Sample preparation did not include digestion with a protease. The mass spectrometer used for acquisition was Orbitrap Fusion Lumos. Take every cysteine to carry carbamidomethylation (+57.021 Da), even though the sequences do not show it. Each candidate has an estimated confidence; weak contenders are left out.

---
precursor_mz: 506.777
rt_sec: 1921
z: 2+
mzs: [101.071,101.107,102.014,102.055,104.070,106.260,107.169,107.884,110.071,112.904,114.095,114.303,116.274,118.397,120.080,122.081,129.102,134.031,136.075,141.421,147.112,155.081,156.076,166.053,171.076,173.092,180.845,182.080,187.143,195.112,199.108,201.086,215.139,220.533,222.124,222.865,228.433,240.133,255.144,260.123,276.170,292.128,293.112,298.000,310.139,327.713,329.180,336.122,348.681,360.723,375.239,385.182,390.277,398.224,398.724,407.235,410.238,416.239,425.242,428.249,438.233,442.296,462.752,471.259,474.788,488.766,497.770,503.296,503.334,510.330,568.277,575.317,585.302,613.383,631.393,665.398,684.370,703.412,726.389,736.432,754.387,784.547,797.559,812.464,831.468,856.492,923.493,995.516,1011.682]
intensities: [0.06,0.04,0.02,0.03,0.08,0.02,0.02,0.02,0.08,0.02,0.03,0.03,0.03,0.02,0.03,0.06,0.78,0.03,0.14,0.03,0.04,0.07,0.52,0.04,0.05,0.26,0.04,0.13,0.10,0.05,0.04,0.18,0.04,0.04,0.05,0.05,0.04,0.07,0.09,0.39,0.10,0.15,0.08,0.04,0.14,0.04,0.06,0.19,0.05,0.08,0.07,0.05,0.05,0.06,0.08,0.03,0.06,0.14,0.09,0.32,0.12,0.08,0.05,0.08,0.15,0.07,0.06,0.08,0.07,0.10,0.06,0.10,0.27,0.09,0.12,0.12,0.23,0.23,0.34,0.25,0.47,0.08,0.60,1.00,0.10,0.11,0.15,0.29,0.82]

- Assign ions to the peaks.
  101.071 [Q immonium] | 101.107 [K immonium] | 102.055 [E immonium] | 120.080 [F immonium] | 136.075 [Y immonium] | 173.092 [a2] | 182.080 [y1] | 201.086 [b2] | 292.128 [y2-H2O] | 293.112 [y2-NH3] | 310.139 [y2] | 329.180 [b3] | 375.239 [internal-KVF] | 398.224 [y6-NH3(2+)] | 407.235 [b7-H2O(2+)] | 410.238 [b4-H2O] | 416.239 [b7(2+)] | 428.249 [b4] | 438.233 [y3] | 471.259 [y7(2+)] | 497.770 [parent-H2O(2+)] | 503.296 [internal-VFKQ] | 503.334 [internal-KVFK] | 568.277 [y4-NH3] | 575.317 [b5] | 585.302 [y4] | 684.370 [y5] | 703.412 [b6] | 812.464 [y6] | 831.468 [b7] | 923.493 [y7-H2O]

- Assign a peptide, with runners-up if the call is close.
  1. AEKVFKQY, firm, 99%

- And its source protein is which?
  Immunoglobulin G-binding protein G (spg, P06654, Streptococcus sp.), residues 252 to 259.

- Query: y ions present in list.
  y1, y2, y3, y4, y5, y6 and y7.